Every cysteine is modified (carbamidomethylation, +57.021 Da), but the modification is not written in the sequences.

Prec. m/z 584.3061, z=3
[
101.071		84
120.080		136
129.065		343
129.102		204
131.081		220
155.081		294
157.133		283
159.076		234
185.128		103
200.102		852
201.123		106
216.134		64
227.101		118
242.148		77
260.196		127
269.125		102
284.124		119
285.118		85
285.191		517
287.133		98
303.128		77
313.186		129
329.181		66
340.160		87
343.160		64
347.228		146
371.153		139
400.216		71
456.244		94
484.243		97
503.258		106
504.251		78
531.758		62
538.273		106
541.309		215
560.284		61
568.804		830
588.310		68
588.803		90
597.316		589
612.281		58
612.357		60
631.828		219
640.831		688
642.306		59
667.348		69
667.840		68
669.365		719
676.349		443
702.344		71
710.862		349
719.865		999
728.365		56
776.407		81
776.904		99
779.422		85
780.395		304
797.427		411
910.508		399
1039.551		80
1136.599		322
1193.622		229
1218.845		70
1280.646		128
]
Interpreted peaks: {"260.196": "y2", "347.228": "y3", "541.309": "y5", "669.365": "y7", "797.427": "y8", "910.508": "y9", "1039.551": "y10", "1136.599": "y11", "568.804": "y11^2+", "1193.622": "y12", "597.316": "y12^2+", "1280.646": "y13", "640.831": "y13^2+", "676.349": "y14^2+", "719.865": "y15^2+", "776.407": "y16^2+", "129.065": "b2", "200.102": "b3", "313.186": "b4", "400.216": "b5", "780.395": "y8-NH3", "588.310": "y12-H2O^2+", "588.803": "y12-NH3^2+", "631.828": "y13-H2O^2+", "667.348": "y14-H2O^2+", "667.840": "y14-NH3^2+", "710.862": "y15-H2O^2+", "101.071": "a2", "285.191": "a4", "131.081": "int(SA-CO)", "155.081": "int(GP)", "157.133": "int(AI-CO)", "159.076": "int(SA)", "185.128": "int(AI)", "201.123": "int(IS)", "216.134": "int(SK)", "227.101": "int(PE)", "242.148": "int(LQ)", "284.124": "int(GPE)", "303.128": "int(SASG)", "329.181": "int(GAIS)", "371.153": "int(SGPE)", "776.904": "y16^2+ M+1"}
Candidate sequences:
* AGAISASGPELQGAGHSKL 0.99
Modified residues: none
Molecular formula: C74H123N23O26
Share of listed intensity explained: 86%
Backbone bonds with an ion: 14 of 18
Protein: Neuroblast differentiation-associated protein AHNAK (AHNAK, Q09666)
Species: Homo sapiens
Observed mass: 1749.896 Da
Order not fixed by the main ion series: A1-G2, G13-A14, G15-H16, K18-L19

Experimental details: Taxon: Homo sapiens. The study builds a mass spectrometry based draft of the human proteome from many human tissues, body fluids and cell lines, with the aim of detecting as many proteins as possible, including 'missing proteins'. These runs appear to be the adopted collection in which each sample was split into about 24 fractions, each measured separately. Fragmented using HCD.